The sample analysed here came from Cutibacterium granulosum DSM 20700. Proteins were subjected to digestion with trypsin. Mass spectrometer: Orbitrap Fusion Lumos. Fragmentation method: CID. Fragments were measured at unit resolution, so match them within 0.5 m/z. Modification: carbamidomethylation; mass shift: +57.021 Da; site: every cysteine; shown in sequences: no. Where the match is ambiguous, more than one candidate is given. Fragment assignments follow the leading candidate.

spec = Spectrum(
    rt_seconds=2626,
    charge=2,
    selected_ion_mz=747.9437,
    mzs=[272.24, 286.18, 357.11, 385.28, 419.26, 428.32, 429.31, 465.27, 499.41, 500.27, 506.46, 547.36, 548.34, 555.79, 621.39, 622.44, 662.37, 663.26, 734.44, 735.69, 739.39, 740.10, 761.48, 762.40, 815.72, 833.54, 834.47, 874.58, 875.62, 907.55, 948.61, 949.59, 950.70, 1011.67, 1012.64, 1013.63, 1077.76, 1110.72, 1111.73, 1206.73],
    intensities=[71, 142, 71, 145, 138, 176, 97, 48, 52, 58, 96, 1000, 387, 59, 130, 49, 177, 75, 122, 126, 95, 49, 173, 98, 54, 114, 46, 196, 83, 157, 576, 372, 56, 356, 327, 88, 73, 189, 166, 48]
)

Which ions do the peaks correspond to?
272.24 y2 +PR; 419.26 y3 +F; 547.36 y4 +K; 662.37 y5 +D; 761.48 y6 +V; 874.58 y7 +L; 1011.67 y8 +H; 506.46 y8++; 1110.72 y9 +V; 555.79 y9++; 286.18 b3 +TAL; 385.28 b4 +V; 621.39 b6 +VH; 734.44 b7 +L; 833.54 b8 +V; 948.61 b9 +D; 1206.73 b11-NH3; 548.34 y4 iso1; 622.44 b6 iso1; 663.26 y5 iso1; 762.40 y6 iso1; 834.47 b8 iso1; 875.62 y7 iso1; 949.59 b9 iso1; 1111.73 y9 iso1

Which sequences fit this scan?
  TALVVHLVDKFPR [0.99]